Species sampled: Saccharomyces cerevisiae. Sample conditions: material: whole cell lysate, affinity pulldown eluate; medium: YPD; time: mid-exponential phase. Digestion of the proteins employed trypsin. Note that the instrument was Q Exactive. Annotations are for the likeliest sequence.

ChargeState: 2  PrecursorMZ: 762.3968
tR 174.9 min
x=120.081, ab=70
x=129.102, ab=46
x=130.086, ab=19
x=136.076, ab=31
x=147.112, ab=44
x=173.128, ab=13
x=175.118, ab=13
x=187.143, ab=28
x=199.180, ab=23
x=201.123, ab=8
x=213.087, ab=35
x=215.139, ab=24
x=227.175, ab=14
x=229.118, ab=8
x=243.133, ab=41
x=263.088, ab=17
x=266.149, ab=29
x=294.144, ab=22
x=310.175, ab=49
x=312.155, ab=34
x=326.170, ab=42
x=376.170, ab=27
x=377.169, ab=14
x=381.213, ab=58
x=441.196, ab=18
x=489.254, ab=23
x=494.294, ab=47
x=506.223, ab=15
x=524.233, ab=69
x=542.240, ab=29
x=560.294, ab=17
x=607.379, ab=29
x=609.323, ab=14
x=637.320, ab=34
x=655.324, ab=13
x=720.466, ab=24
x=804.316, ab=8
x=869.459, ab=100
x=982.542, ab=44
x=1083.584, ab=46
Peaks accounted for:
147.11 y1 +K
310.18 y2 +Y
381.21 y3 +A
494.29 y4 +L
607.38 y5 +L
720.47 y6 +L
869.46 y7 +C(mmts)
982.54 y8 +I
1083.58 y9 +T
312.16 b3 +(pyro)-QSL
441.20 b4 +E
542.24 b5 +T
655.32 b6 +I
804.32 b7 +C(mmts)
129.10 y1-H2O
130.09 y1-NH3
294.14 b3-H2O
524.23 b5-H2O
637.32 b6-H2O
173.13 int(SL-CO)
187.14 int(TI-CO)
199.18 int(LL-CO)
201.12 int(SL)
215.14 int(TI)
227.18 int(LL)
243.13 int(LE)
263.09 int(IC(mmts))
376.17 int(IC(mmts)L)
489.25 int(IC(mmts)LL)
136.08 imm(Y)
Peptide candidates:
1. (pyro)-QSLETIC(mmts)LLLAYK [near certain]
Elemental formula: C69H114N14O20S2
Precursor mass error: +1.0 ppm
Backbone bonds with an ion: 10 of 12
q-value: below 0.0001
Taxon: Saccharomyces cerevisiae